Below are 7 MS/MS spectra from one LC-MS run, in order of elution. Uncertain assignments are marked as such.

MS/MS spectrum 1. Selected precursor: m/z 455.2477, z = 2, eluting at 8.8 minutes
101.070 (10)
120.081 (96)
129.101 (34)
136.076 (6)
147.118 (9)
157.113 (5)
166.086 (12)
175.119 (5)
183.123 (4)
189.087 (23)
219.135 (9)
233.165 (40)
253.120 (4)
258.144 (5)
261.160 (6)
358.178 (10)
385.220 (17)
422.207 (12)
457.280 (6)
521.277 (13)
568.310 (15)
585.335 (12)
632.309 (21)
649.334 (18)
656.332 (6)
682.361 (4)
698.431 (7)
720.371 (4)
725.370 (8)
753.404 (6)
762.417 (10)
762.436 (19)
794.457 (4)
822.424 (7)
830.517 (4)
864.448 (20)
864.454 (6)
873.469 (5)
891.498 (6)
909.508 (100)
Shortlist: unassigned

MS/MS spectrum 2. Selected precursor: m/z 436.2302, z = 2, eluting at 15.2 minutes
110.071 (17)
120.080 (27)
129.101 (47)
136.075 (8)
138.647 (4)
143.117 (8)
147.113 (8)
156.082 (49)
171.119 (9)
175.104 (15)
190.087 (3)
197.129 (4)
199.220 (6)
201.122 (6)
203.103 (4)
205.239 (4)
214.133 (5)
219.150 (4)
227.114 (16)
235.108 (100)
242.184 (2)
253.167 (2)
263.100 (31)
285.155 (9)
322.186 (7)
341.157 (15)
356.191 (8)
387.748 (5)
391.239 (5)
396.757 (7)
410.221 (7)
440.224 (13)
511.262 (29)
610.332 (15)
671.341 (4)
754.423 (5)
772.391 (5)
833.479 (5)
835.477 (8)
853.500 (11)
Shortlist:
1. VTYFVDK, probability 98%
Theoretical neutral mass: 870.4487 Da
Mass error: -3.3 ppm
Matched peaks:
110.071 (17) ?
120.080 (27) imm F
129.101 (47) ?
136.075 (8) imm Y
138.647 (4) ?
143.117 (8) ?
147.113 (8) y1
156.082 (49) ?
171.119 (9) ?
175.104 (15) ?
190.087 (3) ?
197.129 (4) ?
199.220 (6) ?
201.122 (6) b2
203.103 (4) ?
205.239 (4) ?
214.133 (5) ?
219.150 (4) ?
227.114 (16) ?
235.108 (100) ?
242.184 (2) ?
253.167 (2) ?
263.100 (31) ?
285.155 (9) ?
322.186 (7) ?
341.157 (15) ?
356.191 (8) ?
387.748 (5) ?
391.239 (5) ?
396.757 (7) ?
410.221 (7) ?
440.224 (13) ?
511.262 (29) b4
610.332 (15) b5
671.341 (4) y5
754.423 (5) ?
772.391 (5) y6
833.479 (5) ?
835.477 (8) ?
853.500 (11) ?

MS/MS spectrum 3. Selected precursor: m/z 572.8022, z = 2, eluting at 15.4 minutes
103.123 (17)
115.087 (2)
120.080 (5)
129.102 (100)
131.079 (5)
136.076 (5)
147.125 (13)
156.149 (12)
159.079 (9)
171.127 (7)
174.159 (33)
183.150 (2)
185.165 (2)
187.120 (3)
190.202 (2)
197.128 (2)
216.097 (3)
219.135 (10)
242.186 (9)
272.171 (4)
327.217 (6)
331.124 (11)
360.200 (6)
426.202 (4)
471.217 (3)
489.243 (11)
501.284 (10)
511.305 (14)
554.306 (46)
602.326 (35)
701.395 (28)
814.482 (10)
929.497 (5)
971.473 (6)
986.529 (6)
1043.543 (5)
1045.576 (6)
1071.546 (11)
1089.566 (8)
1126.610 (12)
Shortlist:
1. TGGDLVLEQGR, probability 99%
Theoretical neutral mass: 1143.5884 Da
Mass error: +1.3 ppm
Matched peaks:
103.123 (17) ?
115.087 (2) ?
120.080 (5) ?
129.102 (100) ?
131.079 (5) a2
136.076 (5) ?
147.125 (13) ?
156.149 (12) ?
159.079 (9) b2
171.127 (7) ?
174.159 (33) ?
183.150 (2) ?
185.165 (2) ?
187.120 (3) ?
190.202 (2) ?
197.128 (2) ?
216.097 (3) b3
219.135 (10) ?
242.186 (9) ?
272.171 (4) ?
327.217 (6) ?
331.124 (11) b4
360.200 (6) y3
426.202 (4) b5-H2O
471.217 (3) ?
489.243 (11) y4
501.284 (10) ?
511.305 (14) ?
554.306 (46) ?
602.326 (35) y5
701.395 (28) y6
814.482 (10) y7
929.497 (5) y8
971.473 (6) ?
986.529 (6) y9
1043.543 (5) y10
1045.576 (6) ?
1071.546 (11) ?
1089.566 (8) ?
1126.610 (12) ?

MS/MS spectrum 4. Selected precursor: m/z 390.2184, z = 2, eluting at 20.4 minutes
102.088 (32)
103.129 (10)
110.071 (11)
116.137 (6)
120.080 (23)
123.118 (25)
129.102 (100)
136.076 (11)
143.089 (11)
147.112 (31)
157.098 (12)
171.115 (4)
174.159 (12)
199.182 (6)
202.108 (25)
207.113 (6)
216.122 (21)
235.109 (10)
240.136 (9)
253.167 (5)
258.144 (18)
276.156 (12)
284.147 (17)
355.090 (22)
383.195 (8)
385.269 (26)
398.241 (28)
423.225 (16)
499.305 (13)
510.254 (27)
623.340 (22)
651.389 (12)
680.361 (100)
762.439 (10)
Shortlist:
1. VGLSFEK, probability 99%
Theoretical neutral mass: 778.4225 Da
Mass error: -0.3 ppm
Matched peaks:
102.088 (32) ?
103.129 (10) ?
110.071 (11) ?
116.137 (6) ?
120.080 (23) imm F
123.118 (25) ?
129.102 (100) a2
136.076 (11) ?
143.089 (11) ?
147.112 (31) y1
157.098 (12) b2
171.115 (4) int GL
174.159 (12) ?
199.182 (6) ?
202.108 (25) ?
207.113 (6) int SF-CO
216.122 (21) ?
235.109 (10) int SF
240.136 (9) ?
253.167 (5) ?
258.144 (18) y2-H2O
276.156 (12) y2
284.147 (17) ?
355.090 (22) ?
383.195 (8) ?
385.269 (26) ?
398.241 (28) ?
423.225 (16) y3
499.305 (13) ?
510.254 (27) y4
623.340 (22) y5
651.389 (12) ?
680.361 (100) y6
762.439 (10) ?

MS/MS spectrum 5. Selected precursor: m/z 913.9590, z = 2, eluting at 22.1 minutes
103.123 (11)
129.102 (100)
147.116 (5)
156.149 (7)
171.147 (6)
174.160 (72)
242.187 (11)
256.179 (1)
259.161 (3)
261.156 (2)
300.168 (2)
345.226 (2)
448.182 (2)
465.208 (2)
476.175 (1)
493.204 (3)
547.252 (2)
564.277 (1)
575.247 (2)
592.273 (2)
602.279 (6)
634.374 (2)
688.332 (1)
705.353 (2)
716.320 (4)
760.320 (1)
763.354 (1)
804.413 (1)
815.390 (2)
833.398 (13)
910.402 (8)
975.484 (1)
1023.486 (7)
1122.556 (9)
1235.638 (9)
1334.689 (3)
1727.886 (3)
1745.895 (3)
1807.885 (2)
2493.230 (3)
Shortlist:
1. ASGNYVIVIGHNPEDNK, probability 99%
Theoretical neutral mass: 1825.8959 Da
Mass error: +4.1 ppm
Matched peaks:
103.123 (11) ?
129.102 (100) y1-H2O
147.116 (5) ?
156.149 (7) ?
171.147 (6) ?
174.160 (72) ?
242.187 (11) ?
256.179 (1) ?
259.161 (3) ?
261.156 (2) y2
300.168 (2) ?
345.226 (2) ?
448.182 (2) ?
465.208 (2) a5
476.175 (1) b5-NH3
493.204 (3) b5
547.252 (2) ?
564.277 (1) a6
575.247 (2) b6-NH3
592.273 (2) b6
602.279 (6) y5
634.374 (2) ?
688.332 (1) b7-NH3
705.353 (2) b7
716.320 (4) y6
760.320 (1) ?
763.354 (1) ?
804.413 (1) ?
815.390 (2) ?
833.398 (13) ?
910.402 (8) y8
975.484 (1) ?
1023.486 (7) y9
1122.556 (9) y10
1235.638 (9) y11
1334.689 (3) ?
1727.886 (3) ?
1745.895 (3) ?
1807.885 (2) ?
2493.230 (3) ?

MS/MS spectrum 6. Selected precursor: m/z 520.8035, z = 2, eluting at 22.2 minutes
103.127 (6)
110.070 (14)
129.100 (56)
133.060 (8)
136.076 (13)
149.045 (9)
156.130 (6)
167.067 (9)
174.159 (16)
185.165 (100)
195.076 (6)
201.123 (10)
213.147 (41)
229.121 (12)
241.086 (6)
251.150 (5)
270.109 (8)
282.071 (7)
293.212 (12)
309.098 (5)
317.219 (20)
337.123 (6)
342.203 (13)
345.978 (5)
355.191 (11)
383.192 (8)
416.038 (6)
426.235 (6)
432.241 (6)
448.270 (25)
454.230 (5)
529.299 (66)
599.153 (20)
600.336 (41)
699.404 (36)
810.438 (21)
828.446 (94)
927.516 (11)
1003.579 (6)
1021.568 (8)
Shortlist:
1. LVEVAPDGIK, probability 99%
Theoretical neutral mass: 1039.5914 Da
Mass error: +1.0 ppm
Matched peaks:
103.127 (6) ?
110.070 (14) ?
129.100 (56) ?
133.060 (8) ?
136.076 (13) ?
149.045 (9) ?
156.130 (6) ?
167.067 (9) ?
174.159 (16) ?
185.165 (100) a2
195.076 (6) ?
201.123 (10) ?
213.147 (41) ?
229.121 (12) ?
241.086 (6) ?
251.150 (5) ?
270.109 (8) int PDG
282.071 (7) ?
293.212 (12) ?
309.098 (5) ?
317.219 (20) y3
337.123 (6) ?
342.203 (13) b3
345.978 (5) ?
355.191 (11) ?
383.192 (8) int VAPD
416.038 (6) ?
426.235 (6) ?
432.241 (6) y4
448.270 (25) ?
454.230 (5) ?
529.299 (66) y5
599.153 (20) ?
600.336 (41) y6
699.404 (36) y7
810.438 (21) y8-H2O
828.446 (94) y8
927.516 (11) y9
1003.579 (6) ?
1021.568 (8) ?

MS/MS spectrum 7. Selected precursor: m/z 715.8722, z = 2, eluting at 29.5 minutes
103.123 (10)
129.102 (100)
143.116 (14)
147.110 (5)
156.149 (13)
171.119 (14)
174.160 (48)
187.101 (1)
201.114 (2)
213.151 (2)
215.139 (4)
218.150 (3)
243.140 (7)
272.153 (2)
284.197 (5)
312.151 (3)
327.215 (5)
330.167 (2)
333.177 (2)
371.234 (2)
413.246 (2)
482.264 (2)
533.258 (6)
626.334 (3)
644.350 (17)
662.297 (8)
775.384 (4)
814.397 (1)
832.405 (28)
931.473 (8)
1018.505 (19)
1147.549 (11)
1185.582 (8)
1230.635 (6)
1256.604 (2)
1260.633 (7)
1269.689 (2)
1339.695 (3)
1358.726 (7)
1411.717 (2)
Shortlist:
1. AVLESVGIEAEDAK, probability 99%
Theoretical neutral mass: 1429.7300 Da
Mass error: -0.1 ppm
Matched peaks:
103.123 (10) ?
129.102 (100) y1-H2O
143.116 (14) a2
147.110 (5) ?
156.149 (13) ?
171.119 (14) ?
174.160 (48) ?
187.101 (1) ?
201.114 (2) ?
213.151 (2) ?
215.139 (4) ?
218.150 (3) y2
243.140 (7) ?
272.153 (2) ?
284.197 (5) b3
312.151 (3) ?
327.215 (5) ?
330.167 (2) int LES
333.177 (2) y3
371.234 (2) ?
413.246 (2) ?
482.264 (2) b5-H2O
533.258 (6) y5
626.334 (3) ?
644.350 (17) ?
662.297 (8) y6
775.384 (4) y7
814.397 (1) y8-H2O
832.405 (28) y8
931.473 (8) y9
1018.505 (19) y10
1147.549 (11) y11
1185.582 (8) ?
1230.635 (6) ?
1256.604 (2) ?
1260.633 (7) y12
1269.689 (2) ?
1339.695 (3) ?
1358.726 (7) ?
1411.717 (2) ?

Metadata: Protein cleavage by trypsin.